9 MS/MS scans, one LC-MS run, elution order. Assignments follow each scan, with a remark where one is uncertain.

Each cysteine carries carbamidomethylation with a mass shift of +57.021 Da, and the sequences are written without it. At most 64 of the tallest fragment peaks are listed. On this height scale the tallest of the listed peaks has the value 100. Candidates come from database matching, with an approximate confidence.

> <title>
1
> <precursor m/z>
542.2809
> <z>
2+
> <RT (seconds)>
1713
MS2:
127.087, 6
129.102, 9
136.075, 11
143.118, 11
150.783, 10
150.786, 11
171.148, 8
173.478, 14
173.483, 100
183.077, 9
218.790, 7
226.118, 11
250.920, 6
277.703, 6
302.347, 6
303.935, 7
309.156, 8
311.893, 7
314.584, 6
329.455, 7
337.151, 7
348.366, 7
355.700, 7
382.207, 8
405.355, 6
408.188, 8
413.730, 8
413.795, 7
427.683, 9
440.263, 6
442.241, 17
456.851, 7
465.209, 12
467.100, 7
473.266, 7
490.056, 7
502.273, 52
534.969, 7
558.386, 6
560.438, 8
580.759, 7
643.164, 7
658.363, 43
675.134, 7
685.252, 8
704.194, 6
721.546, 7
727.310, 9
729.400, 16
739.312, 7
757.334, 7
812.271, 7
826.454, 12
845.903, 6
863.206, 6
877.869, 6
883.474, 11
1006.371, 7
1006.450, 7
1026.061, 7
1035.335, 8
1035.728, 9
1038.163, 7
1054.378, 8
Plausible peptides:
1. EAGPAGVGAAGAR (0.90)
Elemental formula: C44H74N16O16
Taxon: Chlamydomonas reinhardtii
Explained peaks: 183.08 (b2-18), 226.12 (AGP internal), 337.15 (b4-18), 382.21 (PAGVG internal), 408.19 (b5-18), 413.73 (y10(2+)), 442.24 (y11(2+)), 465.21 (b6-18), 502.27 (y6), 658.36 (y8), 729.40 (y9), 826.45 (y10), 883.47 (y11)

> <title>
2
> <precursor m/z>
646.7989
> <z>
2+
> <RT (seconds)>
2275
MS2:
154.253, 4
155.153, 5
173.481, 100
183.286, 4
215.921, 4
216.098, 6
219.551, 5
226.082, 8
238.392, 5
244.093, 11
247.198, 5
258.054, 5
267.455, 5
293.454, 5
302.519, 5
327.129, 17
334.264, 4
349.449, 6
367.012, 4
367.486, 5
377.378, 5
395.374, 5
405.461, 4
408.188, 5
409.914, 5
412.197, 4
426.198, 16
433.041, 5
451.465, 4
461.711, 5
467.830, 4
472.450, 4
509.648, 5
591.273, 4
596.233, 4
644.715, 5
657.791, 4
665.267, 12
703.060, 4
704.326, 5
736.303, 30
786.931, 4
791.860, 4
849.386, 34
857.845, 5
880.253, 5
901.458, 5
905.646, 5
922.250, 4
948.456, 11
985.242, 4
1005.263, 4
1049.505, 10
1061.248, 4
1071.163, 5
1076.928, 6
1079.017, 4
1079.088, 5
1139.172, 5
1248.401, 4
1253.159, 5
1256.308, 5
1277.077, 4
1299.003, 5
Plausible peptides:
1. NETVLASCGADR (0.90)
Elemental formula: C50H85N17O21S
Taxon: Chlamydomonas reinhardtii
Explained peaks: 216.10 (a2), 226.08 (b2-18), 244.09 (b2), 327.13 (b3-18), 426.20 (b4-18), 665.27 (y6), 736.30 (y7), 849.39 (y8), 948.46 (y9), 1049.51 (y10)

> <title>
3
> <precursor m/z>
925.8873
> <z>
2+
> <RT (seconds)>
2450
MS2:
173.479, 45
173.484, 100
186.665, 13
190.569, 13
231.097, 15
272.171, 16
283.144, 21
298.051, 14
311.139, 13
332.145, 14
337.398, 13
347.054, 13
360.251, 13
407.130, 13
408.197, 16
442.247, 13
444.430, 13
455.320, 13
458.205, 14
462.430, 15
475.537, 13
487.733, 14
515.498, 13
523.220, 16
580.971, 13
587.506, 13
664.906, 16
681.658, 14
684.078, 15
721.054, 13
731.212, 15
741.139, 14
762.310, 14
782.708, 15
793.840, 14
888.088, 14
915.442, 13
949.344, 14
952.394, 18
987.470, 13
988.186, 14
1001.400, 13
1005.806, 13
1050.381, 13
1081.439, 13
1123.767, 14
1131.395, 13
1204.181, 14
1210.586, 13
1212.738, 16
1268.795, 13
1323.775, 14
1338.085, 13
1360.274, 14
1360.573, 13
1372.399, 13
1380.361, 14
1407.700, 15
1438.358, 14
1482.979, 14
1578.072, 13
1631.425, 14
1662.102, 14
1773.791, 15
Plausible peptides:
1. YFTETQENSNM[Oxidation]M[Oxidation]APR (0.90)
Elemental formula: C76H115N21O29S2
Taxon: Chlamydomonas reinhardtii
Explained peaks: 272.17 (y2), 283.14 (a2), 311.14 (b2), 523.22 (b4-18), 762.31 (y13-17(2+)), 952.39 (y8), 1081.44 (y9)

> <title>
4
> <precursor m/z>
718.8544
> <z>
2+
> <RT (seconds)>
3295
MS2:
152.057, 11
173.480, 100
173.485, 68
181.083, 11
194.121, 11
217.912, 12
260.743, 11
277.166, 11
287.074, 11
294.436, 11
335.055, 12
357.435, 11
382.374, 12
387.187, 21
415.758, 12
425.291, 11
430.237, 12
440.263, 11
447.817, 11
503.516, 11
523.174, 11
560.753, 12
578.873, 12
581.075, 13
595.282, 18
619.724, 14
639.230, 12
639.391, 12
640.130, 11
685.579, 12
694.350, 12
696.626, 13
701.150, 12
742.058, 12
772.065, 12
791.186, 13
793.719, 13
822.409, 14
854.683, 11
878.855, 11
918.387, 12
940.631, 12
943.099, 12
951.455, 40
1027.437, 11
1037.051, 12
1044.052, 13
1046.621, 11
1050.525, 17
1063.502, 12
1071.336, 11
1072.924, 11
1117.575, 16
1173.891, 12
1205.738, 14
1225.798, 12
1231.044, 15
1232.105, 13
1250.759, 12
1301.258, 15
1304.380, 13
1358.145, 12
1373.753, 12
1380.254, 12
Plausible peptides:
1. VSEAVEQVAYADR (0.90)
Elemental formula: C61H97N17O23
Taxon: Chlamydomonas reinhardtii
Explained peaks: 387.19 (b4), 595.28 (y5), 694.35 (y6), 822.41 (y7), 951.46 (y8), 1050.53 (y9)

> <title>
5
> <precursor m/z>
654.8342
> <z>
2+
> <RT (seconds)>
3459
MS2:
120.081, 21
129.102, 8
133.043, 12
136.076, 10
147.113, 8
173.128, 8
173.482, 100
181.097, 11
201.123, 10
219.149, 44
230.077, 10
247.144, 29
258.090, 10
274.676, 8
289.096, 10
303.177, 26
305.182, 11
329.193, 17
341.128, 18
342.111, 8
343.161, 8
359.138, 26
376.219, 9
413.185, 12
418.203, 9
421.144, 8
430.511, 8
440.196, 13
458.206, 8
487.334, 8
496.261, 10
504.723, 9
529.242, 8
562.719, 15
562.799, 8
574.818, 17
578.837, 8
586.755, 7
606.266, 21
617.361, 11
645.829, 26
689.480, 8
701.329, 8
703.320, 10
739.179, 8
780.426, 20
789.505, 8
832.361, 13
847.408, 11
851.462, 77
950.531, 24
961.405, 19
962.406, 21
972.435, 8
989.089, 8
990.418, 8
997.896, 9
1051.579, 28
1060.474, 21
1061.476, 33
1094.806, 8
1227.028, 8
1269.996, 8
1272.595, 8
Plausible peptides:
1. CPTVAYQLAGTK (0.99)
Elemental formula: C57H93N15O18S
Taxon: Chlamydomonas reinhardtii
Explained peaks: 129.10 (y1-18), 133.04 (a1), 136.08 (Y immonium), 147.11 (y1), 258.09 (b2), 305.18 (y3), 341.13 (b3-18), 359.14 (b3), 376.22 (y4), 440.20 (b4-18), 458.21 (b4), 529.24 (b5), 574.82 (y11(2+)), 617.36 (y6), 645.83 (p-18(2+)), 780.43 (y7), 851.46 (y8), 950.53 (y9), 1051.58 (y10)
Another precursor seems to contribute: VFVEEENMPGR (2+), giving 247.14 (b2), 329.19 (y3), 703.32 (y6), 832.36 (y7), 961.41 (y8), 1060.47 (y9)

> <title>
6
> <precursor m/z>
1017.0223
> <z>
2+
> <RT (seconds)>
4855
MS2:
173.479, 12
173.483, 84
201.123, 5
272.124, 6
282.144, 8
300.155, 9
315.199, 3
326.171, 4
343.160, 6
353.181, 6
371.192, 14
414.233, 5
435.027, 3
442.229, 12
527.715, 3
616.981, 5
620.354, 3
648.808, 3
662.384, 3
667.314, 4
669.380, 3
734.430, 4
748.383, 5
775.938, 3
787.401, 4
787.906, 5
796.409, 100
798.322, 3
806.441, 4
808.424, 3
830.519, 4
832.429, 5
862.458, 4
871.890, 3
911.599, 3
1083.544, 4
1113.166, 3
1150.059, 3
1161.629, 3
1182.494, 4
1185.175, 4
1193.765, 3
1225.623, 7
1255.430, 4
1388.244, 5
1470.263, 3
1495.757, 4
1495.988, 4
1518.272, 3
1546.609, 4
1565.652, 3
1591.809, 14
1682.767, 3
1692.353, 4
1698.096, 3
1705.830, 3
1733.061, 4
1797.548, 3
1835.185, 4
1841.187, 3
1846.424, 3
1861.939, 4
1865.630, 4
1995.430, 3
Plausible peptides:
1. EVAAAPPATAAGGYSGPGFTIK (0.90)
Elemental formula: C92H141N23O29
Taxon: Chlamydomonas reinhardtii
Explained peaks: 201.12 (a2), 282.14 (b3-18), 300.16 (b3), 353.18 (b4-18), 371.19 (b4), 414.23 (a5), 442.23 (b5), 662.38 (y6), 787.40 (y17-18(2+)), 787.91 (y17-18(2+) M+1), 796.41 (y17(2+)), 806.44 (y8), 808.42 (b9), 1083.54 (y11), 1225.62 (y13), 1591.81 (y17)

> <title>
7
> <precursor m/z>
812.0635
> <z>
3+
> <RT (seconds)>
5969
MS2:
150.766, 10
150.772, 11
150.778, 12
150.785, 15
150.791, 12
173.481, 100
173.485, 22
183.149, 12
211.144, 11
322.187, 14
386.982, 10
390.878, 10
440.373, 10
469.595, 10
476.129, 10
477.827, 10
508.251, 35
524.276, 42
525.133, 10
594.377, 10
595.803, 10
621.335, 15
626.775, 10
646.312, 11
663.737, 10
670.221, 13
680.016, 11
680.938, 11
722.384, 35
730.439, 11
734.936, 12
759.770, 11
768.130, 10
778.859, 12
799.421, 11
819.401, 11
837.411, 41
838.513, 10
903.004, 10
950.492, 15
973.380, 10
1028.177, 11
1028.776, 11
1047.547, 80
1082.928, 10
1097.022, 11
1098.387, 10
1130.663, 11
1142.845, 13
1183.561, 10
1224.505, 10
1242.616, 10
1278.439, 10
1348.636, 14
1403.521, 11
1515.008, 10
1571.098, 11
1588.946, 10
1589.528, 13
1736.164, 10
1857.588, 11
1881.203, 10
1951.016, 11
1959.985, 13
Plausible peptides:
1. VTTINQATGEAGDEPLDTLGEFR (0.90)
Elemental formula: C103H164N28O40
Taxon: Chlamydomonas reinhardtii
Explained peaks: 322.19 (y2), 508.25 (y4), 524.28 (y9(2+)), 621.34 (y5), 646.31 (y11(2+)), 722.38 (y6), 819.40 (y7-18), 837.41 (y7), 950.49 (y8), 1047.55 (y9), 1348.64 (y12)

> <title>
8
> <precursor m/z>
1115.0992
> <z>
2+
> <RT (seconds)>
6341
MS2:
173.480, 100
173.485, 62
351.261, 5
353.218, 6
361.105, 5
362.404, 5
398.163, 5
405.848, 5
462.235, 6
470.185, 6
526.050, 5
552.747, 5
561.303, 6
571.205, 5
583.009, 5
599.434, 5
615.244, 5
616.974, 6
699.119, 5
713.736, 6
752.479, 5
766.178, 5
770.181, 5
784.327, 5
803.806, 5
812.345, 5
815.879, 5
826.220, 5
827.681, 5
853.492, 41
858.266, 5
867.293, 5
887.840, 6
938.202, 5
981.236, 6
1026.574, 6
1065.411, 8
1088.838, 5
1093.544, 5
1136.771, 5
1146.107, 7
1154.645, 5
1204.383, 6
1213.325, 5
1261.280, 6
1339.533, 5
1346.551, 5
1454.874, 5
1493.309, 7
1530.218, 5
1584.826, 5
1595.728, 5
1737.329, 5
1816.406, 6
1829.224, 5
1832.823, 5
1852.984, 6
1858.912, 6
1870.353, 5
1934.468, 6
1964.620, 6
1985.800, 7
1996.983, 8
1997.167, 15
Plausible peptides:
1. YINAVTGQEVTTVPPALAWAK (0.60)
Explained peaks: 462.24 (b4), 561.30 (b5), 853.49 (y8), 1154.65 (y11)

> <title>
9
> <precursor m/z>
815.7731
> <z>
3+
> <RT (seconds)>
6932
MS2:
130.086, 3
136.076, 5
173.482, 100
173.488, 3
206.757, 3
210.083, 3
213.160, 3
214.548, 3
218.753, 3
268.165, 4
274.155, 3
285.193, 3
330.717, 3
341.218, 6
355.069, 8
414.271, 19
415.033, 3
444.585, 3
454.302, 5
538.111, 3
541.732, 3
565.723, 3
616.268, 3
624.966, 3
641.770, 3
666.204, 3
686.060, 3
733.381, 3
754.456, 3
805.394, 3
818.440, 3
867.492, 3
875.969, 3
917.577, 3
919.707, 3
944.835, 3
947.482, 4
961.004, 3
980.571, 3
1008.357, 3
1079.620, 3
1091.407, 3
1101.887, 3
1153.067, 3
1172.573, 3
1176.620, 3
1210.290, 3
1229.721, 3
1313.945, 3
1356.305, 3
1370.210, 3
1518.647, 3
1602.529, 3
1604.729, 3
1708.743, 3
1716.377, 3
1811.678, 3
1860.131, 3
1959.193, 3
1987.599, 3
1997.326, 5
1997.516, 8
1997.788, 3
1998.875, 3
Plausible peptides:
1. VLQLLGEGLGLYNGAEQFEPAVK (0.90)
Elemental formula: C112H177N27O34
Taxon: Chlamydomonas reinhardtii
Explained peaks: 130.09 (y1-17), 136.08 (Y immonium), 213.16 (b2), 341.22 (b3), 414.27 (y4), 454.30 (b4), 818.44 (y7), 947.48 (y8), 980.57 (b10)

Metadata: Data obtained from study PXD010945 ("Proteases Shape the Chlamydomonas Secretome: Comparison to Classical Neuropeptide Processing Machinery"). Origin (species): Chlamydomonas reinhardtii. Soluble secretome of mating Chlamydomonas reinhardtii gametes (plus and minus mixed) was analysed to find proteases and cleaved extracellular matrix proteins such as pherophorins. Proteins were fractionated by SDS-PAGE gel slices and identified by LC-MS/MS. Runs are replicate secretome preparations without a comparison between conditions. The sample: material: soluble secretome of mating gametes; extract: SDS-PAGE gel slice, tryptic digest. Digestion enzyme: trypsin. Spectra from Orbitrap Fusion, fragmentation method HCD.